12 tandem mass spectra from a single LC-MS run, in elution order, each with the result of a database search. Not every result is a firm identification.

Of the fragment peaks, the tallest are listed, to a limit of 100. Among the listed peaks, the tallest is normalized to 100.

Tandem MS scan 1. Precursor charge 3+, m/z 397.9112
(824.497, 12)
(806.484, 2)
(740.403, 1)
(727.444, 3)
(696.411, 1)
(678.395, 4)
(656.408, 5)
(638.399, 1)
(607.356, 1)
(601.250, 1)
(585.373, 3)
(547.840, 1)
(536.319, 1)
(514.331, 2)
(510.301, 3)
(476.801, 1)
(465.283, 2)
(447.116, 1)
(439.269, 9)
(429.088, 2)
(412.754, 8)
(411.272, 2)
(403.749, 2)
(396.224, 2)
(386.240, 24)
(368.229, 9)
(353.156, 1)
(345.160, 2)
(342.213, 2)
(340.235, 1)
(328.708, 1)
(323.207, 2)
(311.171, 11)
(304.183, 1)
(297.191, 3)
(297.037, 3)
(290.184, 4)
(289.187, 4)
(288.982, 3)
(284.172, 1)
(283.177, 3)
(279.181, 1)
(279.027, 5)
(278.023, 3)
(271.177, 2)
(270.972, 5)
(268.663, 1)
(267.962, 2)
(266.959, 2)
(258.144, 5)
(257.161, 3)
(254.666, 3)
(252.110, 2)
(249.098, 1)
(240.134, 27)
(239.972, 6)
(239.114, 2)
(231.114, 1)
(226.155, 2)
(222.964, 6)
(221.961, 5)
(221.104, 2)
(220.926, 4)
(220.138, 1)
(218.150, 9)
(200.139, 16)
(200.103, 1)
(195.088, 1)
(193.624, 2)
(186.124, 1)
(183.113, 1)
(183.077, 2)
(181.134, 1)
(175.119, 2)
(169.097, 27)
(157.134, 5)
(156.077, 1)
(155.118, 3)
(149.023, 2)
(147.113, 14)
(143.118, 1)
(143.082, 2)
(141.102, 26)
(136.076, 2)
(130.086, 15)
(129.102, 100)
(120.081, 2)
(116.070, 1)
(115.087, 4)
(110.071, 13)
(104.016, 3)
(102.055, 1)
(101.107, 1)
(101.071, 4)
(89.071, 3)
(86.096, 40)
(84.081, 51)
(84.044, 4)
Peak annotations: K-NH3 immonium at 84.081, K immonium at 101.107, y_1-H2O at 129.102, y_1-NH3 at 130.086, a_2 at 141.102, y_1 at 147.113, b_2 at 169.097, y_4++ at 193.624, y_2-H2O at 200.139, y_2 at 218.150, b_3 at 240.134, b_6++ at 268.663, y_3-H2O at 271.177, y_3 at 289.187, int(AKP) at 297.191, b_7++ at 304.183, int(PAAA) at 311.171, y_7++ at 328.708, a_4 at 340.235, int(AAAK) at 342.213, b_4 at 368.229, y_4 at 386.240, b_9++ at 403.749, y_9++ at 412.754, int(PAAAK) at 439.269, b_5 at 465.283, y_10++ at 476.801, y_5 at 514.331, b_6 at 536.319, y_12++ at 547.840, y_6 at 585.373, b_7 at 607.356, y_7 at 656.408, b_8 at 678.395, y_8 at 727.444, b_9 at 806.484, y_9 at 824.497
Likeliest peptide: PAAKPAAAKPAAK
Conf.: moderate
Next best: PAAKPAAAKAPAK (very low)
More than one peptide fits the precursor and some of the fragments.

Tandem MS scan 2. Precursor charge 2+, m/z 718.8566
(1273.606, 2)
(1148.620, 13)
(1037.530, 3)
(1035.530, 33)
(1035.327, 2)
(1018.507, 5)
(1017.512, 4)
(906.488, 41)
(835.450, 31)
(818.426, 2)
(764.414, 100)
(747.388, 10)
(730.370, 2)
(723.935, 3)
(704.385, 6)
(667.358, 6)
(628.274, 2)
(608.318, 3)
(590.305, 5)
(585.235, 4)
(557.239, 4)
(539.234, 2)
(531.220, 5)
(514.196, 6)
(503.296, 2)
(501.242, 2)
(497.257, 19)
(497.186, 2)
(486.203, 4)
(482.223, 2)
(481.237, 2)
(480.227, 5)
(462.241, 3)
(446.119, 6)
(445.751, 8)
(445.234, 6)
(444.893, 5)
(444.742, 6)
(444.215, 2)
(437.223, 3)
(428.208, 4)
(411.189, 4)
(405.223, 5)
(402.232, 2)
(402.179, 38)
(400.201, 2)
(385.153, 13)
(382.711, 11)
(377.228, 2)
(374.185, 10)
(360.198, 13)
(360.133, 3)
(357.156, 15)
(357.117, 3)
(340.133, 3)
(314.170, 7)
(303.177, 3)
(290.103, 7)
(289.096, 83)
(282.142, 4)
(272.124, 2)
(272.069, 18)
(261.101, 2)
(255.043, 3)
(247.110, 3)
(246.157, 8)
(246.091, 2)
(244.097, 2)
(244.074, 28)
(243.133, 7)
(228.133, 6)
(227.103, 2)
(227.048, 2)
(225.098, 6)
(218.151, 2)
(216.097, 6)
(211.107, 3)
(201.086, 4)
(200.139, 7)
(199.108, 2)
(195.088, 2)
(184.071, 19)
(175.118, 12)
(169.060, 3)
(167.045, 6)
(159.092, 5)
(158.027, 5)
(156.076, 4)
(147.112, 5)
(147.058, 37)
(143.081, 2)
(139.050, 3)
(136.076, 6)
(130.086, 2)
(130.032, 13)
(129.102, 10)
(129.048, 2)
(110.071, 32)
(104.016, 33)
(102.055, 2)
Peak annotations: E immonium at 102.055, H immonium at 110.071, int(AA) at 143.081, a_1 at 147.058, y_1 at 175.118, int(HG) at 195.088, int(NI-CO) at 200.139, int(EA) at 201.086, int(NI) at 228.133, int(IE) at 243.133, a_2 at 261.101, b_2-NH3 at 272.069, int(EAA) at 272.124, b_2 at 289.096, y_2 at 303.177, int(IEA) at 314.170, y_3 at 360.198, a_3 at 374.185, y_7++ at 382.711, b_3-NH3 at 385.153, b_3 at 402.179, int(PGIH) at 405.223, y_9-NH3++ at 445.234, y_4-NH3 at 480.227, y_4 at 497.257, b_4-NH3 at 514.196, b_4 at 531.220, b_5-NH3 at 585.235, int(PGIHGQ) at 590.305, y_6 at 667.358, y_7-NH3 at 747.388, y_7 at 764.414, y_8-NH3 at 818.426, y_8 at 835.450, y_9 at 906.488, y_10-H2O at 1017.512, y_10-NH3 at 1018.507, y_10 at 1035.530, y_11 at 1148.620
Likeliest peptide: C(pam)NIEAAPGIHGQR
Conf.: moderate

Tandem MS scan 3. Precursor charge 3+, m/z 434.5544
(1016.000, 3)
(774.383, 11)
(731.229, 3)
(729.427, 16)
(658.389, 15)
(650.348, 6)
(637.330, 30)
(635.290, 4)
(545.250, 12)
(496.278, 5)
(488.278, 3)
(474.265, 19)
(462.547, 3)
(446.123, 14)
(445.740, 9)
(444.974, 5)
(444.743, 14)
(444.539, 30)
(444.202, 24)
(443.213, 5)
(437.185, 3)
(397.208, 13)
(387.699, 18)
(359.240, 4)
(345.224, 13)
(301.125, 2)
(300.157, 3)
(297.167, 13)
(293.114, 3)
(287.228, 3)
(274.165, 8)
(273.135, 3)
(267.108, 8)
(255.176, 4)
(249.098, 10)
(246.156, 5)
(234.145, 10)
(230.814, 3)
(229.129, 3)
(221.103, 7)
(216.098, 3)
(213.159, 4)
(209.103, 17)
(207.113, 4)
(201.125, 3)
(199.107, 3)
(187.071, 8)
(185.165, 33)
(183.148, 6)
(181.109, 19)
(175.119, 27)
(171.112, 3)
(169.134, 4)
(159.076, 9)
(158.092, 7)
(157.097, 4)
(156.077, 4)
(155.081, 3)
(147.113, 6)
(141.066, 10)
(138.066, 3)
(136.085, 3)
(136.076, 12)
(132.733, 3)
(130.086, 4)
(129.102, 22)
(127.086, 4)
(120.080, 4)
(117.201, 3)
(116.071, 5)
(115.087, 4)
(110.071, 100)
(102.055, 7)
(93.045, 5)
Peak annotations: E immonium at 102.055, H immonium at 110.071, int(VG-CO) at 129.102, Y immonium at 136.076, int(VG) at 157.097, y_1-NH3 at 158.092, int(GE-CO) at 159.076, int(VA) at 171.112, y_1 at 175.119, a_2 at 185.165, int(GE) at 187.071, b_2 at 213.159, y_2-NH3 at 229.129, y_2 at 246.156, int(EH-H2O) at 249.098, int(EH) at 267.108, int(YE) at 293.114, int(EVA) at 300.157, y_3 at 345.224, y_6++ at 387.699, y_7-H2O++ at 443.213, y_4 at 474.265, y_9++ at 545.250, y_5 at 637.330, y_6 at 774.383
Likeliest peptide: IVGEEHYEVAR
Conf.: very high
Chemical formula: C57H88N16O19
Precursor error: +0.2 ppm

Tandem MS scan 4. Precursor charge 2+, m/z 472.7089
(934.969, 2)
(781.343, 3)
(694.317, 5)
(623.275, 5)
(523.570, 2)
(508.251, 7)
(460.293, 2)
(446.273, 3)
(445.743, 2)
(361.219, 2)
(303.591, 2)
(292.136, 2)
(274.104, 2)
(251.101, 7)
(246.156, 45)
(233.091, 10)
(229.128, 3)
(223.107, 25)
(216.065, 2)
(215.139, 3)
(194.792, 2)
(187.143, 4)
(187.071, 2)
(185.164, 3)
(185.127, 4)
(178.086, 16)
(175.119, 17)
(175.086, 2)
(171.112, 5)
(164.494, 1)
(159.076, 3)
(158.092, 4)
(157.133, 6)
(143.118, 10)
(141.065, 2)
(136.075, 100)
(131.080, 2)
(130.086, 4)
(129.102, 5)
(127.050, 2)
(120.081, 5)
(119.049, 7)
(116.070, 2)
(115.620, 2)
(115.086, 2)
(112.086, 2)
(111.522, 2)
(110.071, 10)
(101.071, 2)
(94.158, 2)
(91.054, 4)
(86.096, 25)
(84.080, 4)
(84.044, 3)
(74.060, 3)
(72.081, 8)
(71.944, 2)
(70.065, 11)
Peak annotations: F immonium at 120.081, int(SA-CO) at 131.080, Y immonium at 136.075, int(SA-H2O) at 141.065, int(SA) at 159.076, int(AD) at 187.071, a_2 at 223.107, y_2-NH3 at 229.128, b_2-H2O at 233.091, y_2 at 246.156, b_2 at 251.101, int(SAD) at 274.104, y_4 at 508.251, y_5 at 623.275, y_6 at 694.317, y_7 at 781.343
Likeliest peptide: YSADFDGR(me)
Conf.: very low
Next best: YSADFD(me)GR (very low)
The site of the modification is ambiguous.

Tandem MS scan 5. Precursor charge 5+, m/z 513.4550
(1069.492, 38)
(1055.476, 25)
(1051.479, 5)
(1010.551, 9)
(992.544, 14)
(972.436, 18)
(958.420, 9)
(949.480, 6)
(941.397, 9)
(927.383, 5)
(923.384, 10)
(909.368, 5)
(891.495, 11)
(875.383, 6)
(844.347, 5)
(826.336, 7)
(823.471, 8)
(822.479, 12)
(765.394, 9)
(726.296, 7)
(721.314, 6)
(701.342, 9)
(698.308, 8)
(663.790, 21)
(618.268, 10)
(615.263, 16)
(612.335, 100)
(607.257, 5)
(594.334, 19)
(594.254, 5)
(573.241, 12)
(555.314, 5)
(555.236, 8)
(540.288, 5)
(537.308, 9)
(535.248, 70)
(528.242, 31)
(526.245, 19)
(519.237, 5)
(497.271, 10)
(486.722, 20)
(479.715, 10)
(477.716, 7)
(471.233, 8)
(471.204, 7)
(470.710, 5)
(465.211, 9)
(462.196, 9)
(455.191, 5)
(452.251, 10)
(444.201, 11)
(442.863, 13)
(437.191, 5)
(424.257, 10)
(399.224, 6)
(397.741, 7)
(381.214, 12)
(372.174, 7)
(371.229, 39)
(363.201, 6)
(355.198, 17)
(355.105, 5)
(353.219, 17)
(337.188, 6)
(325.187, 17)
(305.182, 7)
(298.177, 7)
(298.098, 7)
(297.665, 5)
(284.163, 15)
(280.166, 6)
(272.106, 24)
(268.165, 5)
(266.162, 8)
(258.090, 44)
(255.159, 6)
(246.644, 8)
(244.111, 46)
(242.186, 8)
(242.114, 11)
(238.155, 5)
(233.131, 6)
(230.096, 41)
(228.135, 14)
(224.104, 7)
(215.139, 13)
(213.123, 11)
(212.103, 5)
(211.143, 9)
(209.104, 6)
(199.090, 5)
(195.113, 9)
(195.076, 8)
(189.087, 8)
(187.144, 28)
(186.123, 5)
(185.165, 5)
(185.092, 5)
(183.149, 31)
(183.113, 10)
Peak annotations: int(PI-CO) at 183.149, int(PS) at 185.092, int(TI-CO) at 187.144, int(ST) at 189.087, int(PP) at 195.113, int(PI) at 211.143, int(NP) at 212.103, int(TI) at 215.139, int(PSG-H2O) at 224.104, int(IN) at 228.135, int(PC(cam)-CO) at 230.096, int(PSG) at 242.114, b_2 at 242.186, int(PC(pam)-CO) at 244.111, int(PC(cam)) at 258.090, y_2-H2O at 266.162, int(GPI) at 268.165, int(PC(pam)) at 272.106, int(PIS-H2O) at 280.166, b_6-H2O++ at 297.665, int(C(cam)H) at 298.098, int(PIS) at 298.177, int(INP) at 325.187, b_3-H2O at 353.219, b_7++ at 355.198, b_3 at 371.229, int(PIST) at 399.224, y_10+++ at 442.863, y_3 at 444.201, int(PSGPI) at 452.251, y_7-H2O++ at 477.716, y_7++ at 486.722, b_10-NH3++ at 497.271, y_8-H2O++ at 526.245, y_8++ at 535.248, b_5-H2O at 537.308, y_4-H2O at 555.236, b_5 at 555.314, y_4 at 573.241, b_6 at 612.335, y_9++ at 615.263, y_10++ at 663.790, y_5 at 701.342, b_8 at 822.479, int(PC(pam)KEC(cam)H) at 826.336, y_6 at 875.383, b_9-H2O at 891.495, y_7 at 972.436, b_10-H2O at 992.544, b_10 at 1010.551, y_8-H2O at 1051.479, y_8 at 1069.492
Likeliest peptide: KLEPSGPISTINPC(cam)PPC(pam)KEC(cam)HK
Conf.: high
Chemical formula: C109H179N31O34S3
Precursor error: -0.3 ppm

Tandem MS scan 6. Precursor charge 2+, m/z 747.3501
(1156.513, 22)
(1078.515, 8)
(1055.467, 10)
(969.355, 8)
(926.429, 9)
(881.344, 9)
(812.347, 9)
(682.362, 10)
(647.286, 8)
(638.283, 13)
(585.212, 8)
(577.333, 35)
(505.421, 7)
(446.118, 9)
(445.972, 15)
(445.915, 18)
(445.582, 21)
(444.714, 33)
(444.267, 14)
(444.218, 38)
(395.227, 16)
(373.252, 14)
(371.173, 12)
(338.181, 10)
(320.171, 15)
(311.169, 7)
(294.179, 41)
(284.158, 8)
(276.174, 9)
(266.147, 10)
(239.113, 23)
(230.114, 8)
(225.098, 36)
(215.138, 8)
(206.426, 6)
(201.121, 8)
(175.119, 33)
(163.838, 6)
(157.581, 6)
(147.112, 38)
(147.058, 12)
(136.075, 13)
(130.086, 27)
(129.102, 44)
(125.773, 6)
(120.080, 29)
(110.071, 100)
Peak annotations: H immonium at 110.071, F immonium at 120.080, y_1-H2O at 129.102, y_1-NH3 at 130.086, y_1 at 147.112, b_2 at 201.121, int(LT) at 215.138, int(SH) at 225.098, int(HT) at 239.113, y_2 at 294.179, b_3-H2O at 320.171, b_3 at 338.181, y_3 at 395.227, y_10-H2O++ at 638.283, y_10++ at 647.286, y_5 at 682.362, b_7 at 812.347, y_7 at 926.429, y_8 at 1055.467, y_9 at 1156.513
Likeliest peptide: ISHTEEDC(pam)LTFK
Conf.: moderate

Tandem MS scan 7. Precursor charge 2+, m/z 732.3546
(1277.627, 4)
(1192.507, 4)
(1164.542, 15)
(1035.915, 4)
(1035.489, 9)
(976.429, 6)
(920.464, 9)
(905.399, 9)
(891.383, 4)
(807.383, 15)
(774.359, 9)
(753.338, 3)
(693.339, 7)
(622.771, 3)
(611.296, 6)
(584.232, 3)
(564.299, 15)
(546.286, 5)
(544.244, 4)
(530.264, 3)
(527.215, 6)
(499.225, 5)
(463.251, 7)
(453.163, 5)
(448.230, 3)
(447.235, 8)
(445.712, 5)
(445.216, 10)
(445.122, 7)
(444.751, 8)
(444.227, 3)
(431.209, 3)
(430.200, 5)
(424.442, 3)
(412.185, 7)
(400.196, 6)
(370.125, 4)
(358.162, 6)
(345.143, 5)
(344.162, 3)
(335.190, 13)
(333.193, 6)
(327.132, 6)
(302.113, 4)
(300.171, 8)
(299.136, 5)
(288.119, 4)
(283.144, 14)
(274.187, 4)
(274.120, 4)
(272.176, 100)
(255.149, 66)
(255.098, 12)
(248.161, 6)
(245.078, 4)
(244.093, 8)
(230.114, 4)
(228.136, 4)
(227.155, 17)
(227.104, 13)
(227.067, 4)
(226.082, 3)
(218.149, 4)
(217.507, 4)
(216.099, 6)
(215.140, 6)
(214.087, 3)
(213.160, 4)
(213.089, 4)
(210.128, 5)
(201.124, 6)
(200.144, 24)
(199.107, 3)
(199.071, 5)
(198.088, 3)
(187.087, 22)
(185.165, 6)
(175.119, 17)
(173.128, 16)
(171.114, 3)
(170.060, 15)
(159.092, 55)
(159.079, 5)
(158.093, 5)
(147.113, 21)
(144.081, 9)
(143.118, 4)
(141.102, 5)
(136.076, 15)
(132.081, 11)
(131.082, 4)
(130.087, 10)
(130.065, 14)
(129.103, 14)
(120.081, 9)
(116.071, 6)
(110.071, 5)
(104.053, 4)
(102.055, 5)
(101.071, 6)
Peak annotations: Q immonium at 101.071, E immonium at 102.055, F immonium at 120.081, y_1-NH3 at 158.093, W immonium at 159.092, y_1 at 175.119, a_2 at 272.176, b_2 at 300.171, int(IED) at 358.162, int(FER(me)) at 447.235, b_4 at 544.244, y_7 at 920.464, y_8 at 1035.489, y_9 at 1164.542, y_10 at 1277.627
Likeliest peptide: WIEDNGFER(me)QR
Conf.: very low
Next best: WIEDNGFE(me)RQR (very low)
The site of the modification is ambiguous.

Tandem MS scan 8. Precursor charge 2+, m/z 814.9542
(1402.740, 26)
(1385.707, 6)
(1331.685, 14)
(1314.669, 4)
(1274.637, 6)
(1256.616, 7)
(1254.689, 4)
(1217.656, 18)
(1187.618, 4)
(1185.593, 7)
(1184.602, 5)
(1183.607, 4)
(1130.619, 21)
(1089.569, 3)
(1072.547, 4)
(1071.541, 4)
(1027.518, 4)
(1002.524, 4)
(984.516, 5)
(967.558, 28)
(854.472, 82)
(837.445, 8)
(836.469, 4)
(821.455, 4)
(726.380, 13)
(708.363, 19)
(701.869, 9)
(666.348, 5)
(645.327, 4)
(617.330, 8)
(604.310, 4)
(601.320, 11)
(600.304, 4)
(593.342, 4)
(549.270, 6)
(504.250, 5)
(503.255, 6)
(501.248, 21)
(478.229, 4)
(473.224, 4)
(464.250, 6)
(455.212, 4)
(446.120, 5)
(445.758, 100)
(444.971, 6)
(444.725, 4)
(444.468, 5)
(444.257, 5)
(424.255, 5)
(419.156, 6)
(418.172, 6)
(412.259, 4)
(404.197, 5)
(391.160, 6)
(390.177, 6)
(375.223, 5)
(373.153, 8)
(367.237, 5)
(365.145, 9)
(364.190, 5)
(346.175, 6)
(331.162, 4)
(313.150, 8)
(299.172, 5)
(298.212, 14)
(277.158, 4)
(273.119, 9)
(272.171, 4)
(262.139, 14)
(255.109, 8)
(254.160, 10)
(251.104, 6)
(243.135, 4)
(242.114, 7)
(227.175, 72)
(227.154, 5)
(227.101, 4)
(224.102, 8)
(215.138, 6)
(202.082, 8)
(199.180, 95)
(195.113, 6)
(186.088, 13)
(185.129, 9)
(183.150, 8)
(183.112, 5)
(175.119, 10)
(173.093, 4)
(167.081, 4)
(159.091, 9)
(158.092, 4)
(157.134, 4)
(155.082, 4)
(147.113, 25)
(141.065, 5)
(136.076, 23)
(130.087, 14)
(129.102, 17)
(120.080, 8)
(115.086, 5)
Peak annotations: no ion series assigned
Likeliest peptide: no peptide assigned

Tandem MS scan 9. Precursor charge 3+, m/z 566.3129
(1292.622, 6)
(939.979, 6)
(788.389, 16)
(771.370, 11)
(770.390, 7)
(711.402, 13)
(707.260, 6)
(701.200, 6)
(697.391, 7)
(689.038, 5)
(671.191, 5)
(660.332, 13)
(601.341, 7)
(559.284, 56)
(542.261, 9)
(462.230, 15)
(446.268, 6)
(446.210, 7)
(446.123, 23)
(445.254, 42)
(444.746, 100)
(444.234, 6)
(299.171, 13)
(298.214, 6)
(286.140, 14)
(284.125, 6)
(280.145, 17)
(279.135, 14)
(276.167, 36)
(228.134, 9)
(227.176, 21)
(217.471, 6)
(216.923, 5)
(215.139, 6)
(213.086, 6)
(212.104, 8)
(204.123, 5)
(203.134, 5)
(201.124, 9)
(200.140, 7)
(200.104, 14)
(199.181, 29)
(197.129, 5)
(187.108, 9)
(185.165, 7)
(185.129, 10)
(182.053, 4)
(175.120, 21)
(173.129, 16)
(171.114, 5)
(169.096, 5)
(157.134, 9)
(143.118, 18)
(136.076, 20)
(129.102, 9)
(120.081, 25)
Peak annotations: no ion series assigned
Likeliest peptide: not identified

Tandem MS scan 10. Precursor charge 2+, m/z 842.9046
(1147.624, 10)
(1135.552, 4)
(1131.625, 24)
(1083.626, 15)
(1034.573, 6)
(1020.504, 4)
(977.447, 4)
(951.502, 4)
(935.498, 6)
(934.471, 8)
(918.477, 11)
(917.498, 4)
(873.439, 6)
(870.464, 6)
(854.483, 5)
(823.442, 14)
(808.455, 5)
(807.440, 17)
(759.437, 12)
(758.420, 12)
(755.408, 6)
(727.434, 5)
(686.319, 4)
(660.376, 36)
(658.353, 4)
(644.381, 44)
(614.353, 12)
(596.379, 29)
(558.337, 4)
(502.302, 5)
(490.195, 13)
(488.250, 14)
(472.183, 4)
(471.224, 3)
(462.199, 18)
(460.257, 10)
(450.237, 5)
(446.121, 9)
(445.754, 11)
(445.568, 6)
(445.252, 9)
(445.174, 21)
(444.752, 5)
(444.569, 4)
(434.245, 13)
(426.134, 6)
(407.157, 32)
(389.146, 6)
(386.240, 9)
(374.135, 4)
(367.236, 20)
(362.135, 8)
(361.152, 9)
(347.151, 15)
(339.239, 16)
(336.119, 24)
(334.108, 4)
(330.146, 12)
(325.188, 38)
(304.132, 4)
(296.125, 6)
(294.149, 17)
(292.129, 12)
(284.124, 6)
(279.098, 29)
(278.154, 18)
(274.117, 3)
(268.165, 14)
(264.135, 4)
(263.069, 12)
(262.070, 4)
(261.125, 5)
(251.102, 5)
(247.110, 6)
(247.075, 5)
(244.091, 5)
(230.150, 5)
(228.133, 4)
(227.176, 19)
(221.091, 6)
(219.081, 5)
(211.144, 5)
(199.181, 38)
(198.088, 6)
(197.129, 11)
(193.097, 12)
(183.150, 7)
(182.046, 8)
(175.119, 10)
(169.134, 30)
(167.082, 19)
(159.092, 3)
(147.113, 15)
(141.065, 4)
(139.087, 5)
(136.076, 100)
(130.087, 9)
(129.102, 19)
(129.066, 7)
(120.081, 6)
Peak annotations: b_2 at 129.066, y_1-H2O at 129.102, y_1-NH3 at 130.087, Y immonium at 136.076, y_1 at 147.113, y_2-NH3 at 261.125, a_3 at 264.135, int(PLG) at 268.165, b_3-H2O at 274.117, y_2 at 278.154, b_3 at 292.129, int(PVQ) at 325.188, int(GYD) at 336.119, int(PLGV) at 367.236, b_4-H2O at 389.146, b_4 at 407.157, int(YDM(ox)) at 426.134, y_4 at 434.245, int(PVQY) at 488.250, b_5-CH4SO at 490.195, y_6 at 644.381, b_7-CH4SO at 686.319, y_7 at 807.440, y_8-NH3 at 918.477, y_8 at 935.498, y_9 at 1034.573, y_10 at 1131.625
Likeliest peptide: AGYDM(ox)PVQYPLGVMK
Conf.: very high
Chemical formula: C76H117N17O22S2
Precursor error: -3.2 ppm

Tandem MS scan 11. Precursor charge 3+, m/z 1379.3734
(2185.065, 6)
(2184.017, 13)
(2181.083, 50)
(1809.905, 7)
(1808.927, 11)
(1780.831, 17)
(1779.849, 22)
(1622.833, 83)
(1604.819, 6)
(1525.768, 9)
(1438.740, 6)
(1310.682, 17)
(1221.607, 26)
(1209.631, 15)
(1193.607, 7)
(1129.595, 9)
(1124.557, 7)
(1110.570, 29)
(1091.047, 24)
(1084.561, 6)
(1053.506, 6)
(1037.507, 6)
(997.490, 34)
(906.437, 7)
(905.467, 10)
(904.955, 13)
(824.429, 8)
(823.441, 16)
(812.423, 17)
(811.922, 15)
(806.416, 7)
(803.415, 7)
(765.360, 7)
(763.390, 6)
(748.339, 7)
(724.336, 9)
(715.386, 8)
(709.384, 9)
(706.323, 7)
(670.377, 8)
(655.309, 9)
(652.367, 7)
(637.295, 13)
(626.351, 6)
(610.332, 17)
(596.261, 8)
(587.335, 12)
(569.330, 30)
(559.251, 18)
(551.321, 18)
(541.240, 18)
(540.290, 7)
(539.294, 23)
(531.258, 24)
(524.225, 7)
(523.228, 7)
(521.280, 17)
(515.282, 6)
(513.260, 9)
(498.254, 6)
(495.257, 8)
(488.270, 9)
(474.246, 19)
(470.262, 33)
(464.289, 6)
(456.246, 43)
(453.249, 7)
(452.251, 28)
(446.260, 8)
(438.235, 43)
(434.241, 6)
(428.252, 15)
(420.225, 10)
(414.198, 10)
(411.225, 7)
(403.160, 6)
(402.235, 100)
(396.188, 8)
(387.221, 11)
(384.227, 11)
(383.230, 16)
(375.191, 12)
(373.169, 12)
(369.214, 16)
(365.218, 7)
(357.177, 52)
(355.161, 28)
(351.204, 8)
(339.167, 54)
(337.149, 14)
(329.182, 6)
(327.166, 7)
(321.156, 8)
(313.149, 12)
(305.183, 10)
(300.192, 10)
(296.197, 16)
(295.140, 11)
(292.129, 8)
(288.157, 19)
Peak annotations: b_3 at 288.157, int(SGF) at 292.129, int(PSQ-H2O) at 295.140, int(SVL) at 300.192, y_3 at 305.183, int(PSQ) at 313.149, int(LQS) at 329.182, b_4-H2O at 357.177, int(PSST) at 373.169, b_4 at 375.191, y_4-H2O at 384.227, int(SSVL) at 387.221, y_4 at 402.235, int(PSQT) at 414.198, int(SVLQ) at 428.252, b_5-H2O at 456.246, y_5-H2O at 521.280, y_5 at 539.294, int(PSSTW) at 559.251, b_6-H2O at 569.330, b_6 at 587.335, y_6 at 610.332, int(PSQTVI) at 626.351, b_7 at 715.386, y_14++ at 763.390, y_15-NH3++ at 803.415, y_8-NH3 at 806.416, y_15++ at 811.922, y_15++ isotope at 812.423, y_8 at 823.441, y_16++ at 904.955, y_9 at 997.490, y_20++ at 1091.047, y_10 at 1110.570, y_11 at 1209.631, y_12 at 1310.682, y_13 at 1438.740, y_14 at 1525.768, y_15-H2O at 1604.819, y_15 at 1622.833, y_16 at 1808.927, y_20 at 2181.083
Likeliest peptide: TVSSVLQSGFYSLSSLVTVPSSTWPSQTVIC(pam)NVAHPASK
Conf.: low

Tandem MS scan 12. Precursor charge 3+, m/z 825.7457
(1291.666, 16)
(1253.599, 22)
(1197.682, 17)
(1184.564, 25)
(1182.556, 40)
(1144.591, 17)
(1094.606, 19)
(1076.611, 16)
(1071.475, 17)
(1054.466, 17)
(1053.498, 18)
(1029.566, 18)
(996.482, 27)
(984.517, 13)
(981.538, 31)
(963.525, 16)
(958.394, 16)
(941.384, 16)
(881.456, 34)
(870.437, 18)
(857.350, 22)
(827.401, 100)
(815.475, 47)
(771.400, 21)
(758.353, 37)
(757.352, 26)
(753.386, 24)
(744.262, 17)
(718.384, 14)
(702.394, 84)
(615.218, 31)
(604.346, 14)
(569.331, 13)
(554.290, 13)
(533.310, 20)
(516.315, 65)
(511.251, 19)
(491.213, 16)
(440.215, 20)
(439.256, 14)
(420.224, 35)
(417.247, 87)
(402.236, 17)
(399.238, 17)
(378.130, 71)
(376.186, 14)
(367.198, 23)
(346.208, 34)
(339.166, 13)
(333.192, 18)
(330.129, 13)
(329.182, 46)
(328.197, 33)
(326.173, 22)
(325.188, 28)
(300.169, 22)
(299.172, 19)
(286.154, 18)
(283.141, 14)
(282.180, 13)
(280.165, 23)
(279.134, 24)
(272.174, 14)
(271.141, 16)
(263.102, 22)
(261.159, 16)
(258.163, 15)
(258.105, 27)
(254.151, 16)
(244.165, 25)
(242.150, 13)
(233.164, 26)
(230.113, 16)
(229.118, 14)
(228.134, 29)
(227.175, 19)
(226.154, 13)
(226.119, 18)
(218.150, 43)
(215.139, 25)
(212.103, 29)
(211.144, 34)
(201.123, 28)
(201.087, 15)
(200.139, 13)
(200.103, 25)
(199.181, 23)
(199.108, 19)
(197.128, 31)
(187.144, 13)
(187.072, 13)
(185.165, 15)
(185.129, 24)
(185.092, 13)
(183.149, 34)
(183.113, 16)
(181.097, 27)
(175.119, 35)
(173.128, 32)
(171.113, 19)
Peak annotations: a_2 at 187.144, b_2-H2O at 197.128, y_2-H2O at 200.139, y_2-NH3 at 201.123, b_2 at 215.139, y_2 at 218.150, int(AQA) at 271.141, int(VAQ) at 299.172, y_3-H2O at 328.197, y_3-NH3 at 329.182, int(DDV) at 330.129, y_3 at 346.208, int(LFD) at 376.186, int(FDD) at 378.130, y_4-H2O at 399.238, y_4 at 417.247, int(LFDD) at 491.213, y_5 at 516.315, int(PNNC(pam)D) at 615.218, y_6 at 702.394, int(PNNC(pam)DE) at 744.262, y_7 at 815.475, y_15++ at 881.456, b_8 at 958.394, y_9 at 1029.566, b_9 at 1071.475, y_10 at 1144.591, b_10 at 1184.564, y_11 at 1291.666
Likeliest peptide: LTPNNC(pam)DELLFDDVLWVAQAK
Conf.: moderate

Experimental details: enzyme=trypsin. The instrument was Q Exactive, and the fragmentation method was HCD.